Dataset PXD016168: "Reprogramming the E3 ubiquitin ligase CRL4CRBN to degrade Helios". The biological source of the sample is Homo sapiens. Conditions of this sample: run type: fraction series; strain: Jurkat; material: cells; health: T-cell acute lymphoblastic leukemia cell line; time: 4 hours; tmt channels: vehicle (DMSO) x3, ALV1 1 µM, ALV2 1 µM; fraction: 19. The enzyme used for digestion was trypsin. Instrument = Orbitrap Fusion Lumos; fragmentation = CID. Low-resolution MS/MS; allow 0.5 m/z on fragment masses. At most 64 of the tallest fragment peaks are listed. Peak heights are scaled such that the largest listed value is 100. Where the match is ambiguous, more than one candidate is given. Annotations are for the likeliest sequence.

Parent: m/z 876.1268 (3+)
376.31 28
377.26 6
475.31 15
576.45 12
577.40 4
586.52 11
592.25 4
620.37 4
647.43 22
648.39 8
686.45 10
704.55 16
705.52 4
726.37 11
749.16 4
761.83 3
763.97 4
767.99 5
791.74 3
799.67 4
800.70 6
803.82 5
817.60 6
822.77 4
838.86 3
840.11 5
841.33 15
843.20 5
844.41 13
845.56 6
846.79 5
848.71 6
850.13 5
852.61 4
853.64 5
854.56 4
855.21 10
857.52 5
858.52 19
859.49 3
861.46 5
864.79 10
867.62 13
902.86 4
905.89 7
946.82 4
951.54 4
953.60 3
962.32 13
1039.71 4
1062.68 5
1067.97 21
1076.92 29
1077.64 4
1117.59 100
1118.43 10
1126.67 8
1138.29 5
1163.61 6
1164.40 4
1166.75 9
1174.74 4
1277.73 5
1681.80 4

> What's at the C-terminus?
Lysine, K.

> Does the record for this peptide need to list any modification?
Yes, the peptide is modified: a TMT 6/10/11-plex tag on the N-terminus, oxidation on M12 and a TMT 6/10/11-plex tag on K20.

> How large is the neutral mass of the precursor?
Mass (neutral) 2625.359 Da, computed as (m/z − 1.00728) × 3.

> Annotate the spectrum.
1076.92	y17++ or b18++
376.31	y1
647.43	b5
704.55	y4
841.33	b14++
475.31	b3 or y2
962.32	b16++
576.45	y3
726.37	b6-H2O or y10++
686.45	y4-H2O
648.39	b5 13C
377.26	y1 13C
817.60	y5
857.52	b7
577.40	y3 13C
1174.74	y8
799.67	y5-H2O
705.52	y4 13C

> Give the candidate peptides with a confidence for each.
1. (tmt)-SGTTAPLGFDEM(ox)EVEIQTVK(tmt): 0.99